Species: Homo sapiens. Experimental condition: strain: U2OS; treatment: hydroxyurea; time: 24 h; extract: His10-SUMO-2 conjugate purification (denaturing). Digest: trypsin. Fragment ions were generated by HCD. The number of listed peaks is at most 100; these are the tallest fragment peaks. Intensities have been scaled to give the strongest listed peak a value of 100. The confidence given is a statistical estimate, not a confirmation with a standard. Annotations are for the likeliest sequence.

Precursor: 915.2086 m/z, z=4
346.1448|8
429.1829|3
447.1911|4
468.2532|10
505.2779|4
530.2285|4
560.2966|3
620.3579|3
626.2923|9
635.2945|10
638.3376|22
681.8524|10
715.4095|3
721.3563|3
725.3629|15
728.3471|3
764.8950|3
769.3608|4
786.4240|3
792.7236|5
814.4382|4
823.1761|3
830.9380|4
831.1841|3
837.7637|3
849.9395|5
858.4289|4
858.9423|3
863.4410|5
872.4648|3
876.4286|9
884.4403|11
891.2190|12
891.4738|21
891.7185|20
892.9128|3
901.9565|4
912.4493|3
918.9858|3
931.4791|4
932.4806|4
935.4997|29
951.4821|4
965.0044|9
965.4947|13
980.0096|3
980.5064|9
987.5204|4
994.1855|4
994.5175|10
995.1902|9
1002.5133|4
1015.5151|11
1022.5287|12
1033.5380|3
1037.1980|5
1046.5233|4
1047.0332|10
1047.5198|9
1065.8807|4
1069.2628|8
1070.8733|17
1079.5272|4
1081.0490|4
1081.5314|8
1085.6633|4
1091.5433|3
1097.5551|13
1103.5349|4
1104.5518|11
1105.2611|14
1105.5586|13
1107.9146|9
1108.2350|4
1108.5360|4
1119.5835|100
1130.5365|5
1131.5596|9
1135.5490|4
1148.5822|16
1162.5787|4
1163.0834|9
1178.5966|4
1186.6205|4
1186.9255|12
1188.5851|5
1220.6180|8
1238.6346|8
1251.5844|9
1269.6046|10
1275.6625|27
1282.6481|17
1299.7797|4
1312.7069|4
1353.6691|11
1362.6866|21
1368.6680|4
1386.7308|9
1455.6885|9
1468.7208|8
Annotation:
* 346.1448 = b3
* 429.1829 = b4-H2O
* 447.1911 = b4
* 468.2532 = y9++
* 505.2779 = y5
* 530.2285 = b5-H2O
* 560.2966 = y11++
* 725.3629 = y7
* 792.7236 = b21+++
* 935.4997 = y9
* 951.4821 = y26+++
* 994.5175 = y27+++
* 1015.5151 = y19-H2O++
* 1022.5287 = y10
* 1070.8733 = b29+++
* 1119.5835 = y11
* 1148.5822 = y31+++
* 1162.5787 = y21-NH3++
* 1163.0834 = y21-NH3++ M+1
* 1186.9255 = y32+++
* 1188.5851 = b21++
* 1220.6180 = y22++
* 1282.6481 = y12
* 1312.7069 = y24++
* 1353.6691 = y13
* 1468.7208 = y14
Match: VDMTTEEIDALVHREIISHN(deam)AYPSPLGYGGFPK - 0.60; alternatively VDMTTEEIDALVHREIISHNAYPSPLGYGGFPK isolated at M+1 - 0.40
Protein match: Methionine aminopeptidase 1D, mitochondrial (METAP1D, Q6UB28)
Protein's organism: Homo sapiens
Observed mass: 3656.805 Da